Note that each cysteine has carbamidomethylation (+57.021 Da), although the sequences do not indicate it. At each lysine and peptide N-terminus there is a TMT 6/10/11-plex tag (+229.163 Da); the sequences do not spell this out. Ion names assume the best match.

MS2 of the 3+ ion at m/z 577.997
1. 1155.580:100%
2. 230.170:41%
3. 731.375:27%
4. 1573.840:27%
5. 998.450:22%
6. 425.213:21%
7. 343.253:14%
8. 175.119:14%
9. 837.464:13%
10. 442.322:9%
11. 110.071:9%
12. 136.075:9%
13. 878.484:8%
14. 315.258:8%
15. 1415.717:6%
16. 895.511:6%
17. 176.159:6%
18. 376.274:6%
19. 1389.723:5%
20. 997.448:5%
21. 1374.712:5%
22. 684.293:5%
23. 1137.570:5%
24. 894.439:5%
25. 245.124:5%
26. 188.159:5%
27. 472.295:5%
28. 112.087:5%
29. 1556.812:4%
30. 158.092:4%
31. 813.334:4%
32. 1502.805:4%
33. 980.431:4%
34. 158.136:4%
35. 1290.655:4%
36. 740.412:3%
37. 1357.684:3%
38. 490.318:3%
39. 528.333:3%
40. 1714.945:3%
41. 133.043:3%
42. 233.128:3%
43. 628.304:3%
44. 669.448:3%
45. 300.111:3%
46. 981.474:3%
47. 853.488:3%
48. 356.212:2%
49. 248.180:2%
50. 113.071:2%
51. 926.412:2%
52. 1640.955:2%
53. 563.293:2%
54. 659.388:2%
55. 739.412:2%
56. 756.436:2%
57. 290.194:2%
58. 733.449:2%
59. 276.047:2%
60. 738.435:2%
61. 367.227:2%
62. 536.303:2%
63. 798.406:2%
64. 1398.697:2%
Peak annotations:
376.274: y1 +K
490.318: y2 +N
740.412: y4 +YS
837.464: y5 +P
1290.655: y8 +HCR
1389.723: y9 +V
343.253: b1 +L
442.322: b2 +V
290.194: b3²⁺ +H
739.412: b4 +C
895.511: b5 +R
878.484: b5-NH3
315.258: a1
110.071: H immonium
112.087: R-NH3 immonium
133.043: C(cam) immonium
136.075: Y immonium
230.170: tag ion
Best candidate: LVHCRPYSNK
Probability: 99%
Mods: only the fixed ones
Calculated mass: 1730.9656 Da
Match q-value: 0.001
Protein: Phospholipase A2-like central domain-containing protein (NEMVEDRAFT_v1g29089, A7RYD8)
Position in protein: 50-59
Residues the ladder does not order: Y7-S8

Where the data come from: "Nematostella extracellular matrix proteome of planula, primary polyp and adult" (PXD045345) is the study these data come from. The sample under study is from Nematostella vectensis. Mesoglea decellularized with N-lauryl-sarcosinate and water washes; proteins solubilized in 1 M DTT at 90 °C, TCA precipitated, SP3 trypsin digestion, TMT10plex labelling pooled as TMT9plex, offline high pH RP fractionation, LC-MS/MS on Q Exactive. Experimental condition: material: decellularized mesoglea (extracellular matrix). Cleaved with trypsin. Instrument used: Q Exactive.